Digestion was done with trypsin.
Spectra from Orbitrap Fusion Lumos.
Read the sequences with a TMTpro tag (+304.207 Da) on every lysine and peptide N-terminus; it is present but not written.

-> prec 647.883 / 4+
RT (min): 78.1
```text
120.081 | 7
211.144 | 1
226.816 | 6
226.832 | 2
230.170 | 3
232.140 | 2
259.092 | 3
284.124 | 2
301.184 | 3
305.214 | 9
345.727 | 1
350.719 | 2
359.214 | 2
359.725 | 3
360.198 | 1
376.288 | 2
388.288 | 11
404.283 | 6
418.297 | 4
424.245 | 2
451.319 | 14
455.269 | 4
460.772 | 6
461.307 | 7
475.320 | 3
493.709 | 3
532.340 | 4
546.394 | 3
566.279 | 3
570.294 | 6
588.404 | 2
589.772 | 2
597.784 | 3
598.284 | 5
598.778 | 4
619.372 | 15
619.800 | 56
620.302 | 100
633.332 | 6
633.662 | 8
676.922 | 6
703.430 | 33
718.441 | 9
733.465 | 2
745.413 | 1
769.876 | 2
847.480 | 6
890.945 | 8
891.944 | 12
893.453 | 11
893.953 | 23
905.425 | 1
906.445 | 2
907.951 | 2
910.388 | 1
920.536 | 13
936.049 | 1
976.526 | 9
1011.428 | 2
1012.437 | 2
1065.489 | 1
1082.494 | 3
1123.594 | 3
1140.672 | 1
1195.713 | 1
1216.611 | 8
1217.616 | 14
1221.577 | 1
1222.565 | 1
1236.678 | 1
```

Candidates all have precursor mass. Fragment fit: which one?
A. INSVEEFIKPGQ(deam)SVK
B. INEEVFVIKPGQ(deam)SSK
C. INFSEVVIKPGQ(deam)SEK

Choice A, INSVEEFIKPGQ(deam)SVK. Ion types: b and y; matched: 14 for A, 3 for B and 3 for C.

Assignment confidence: fairly high
Annotation: 120.08 = imm(F) | 305.21 = cleaved tag | 418.30 = b1 | 451.32 = y1 | 460.77 = y6²⁺ | 532.34 = b2 | 619.37 = b3 | 676.92 = y7²⁺ | 718.44 = b4 | 733.47 = y8²⁺ | 847.48 = b5 | 920.54 = y6 | 936.05 = y11²⁺ | 976.53 = b6 | 1123.59 = b7 | 1236.68 = b8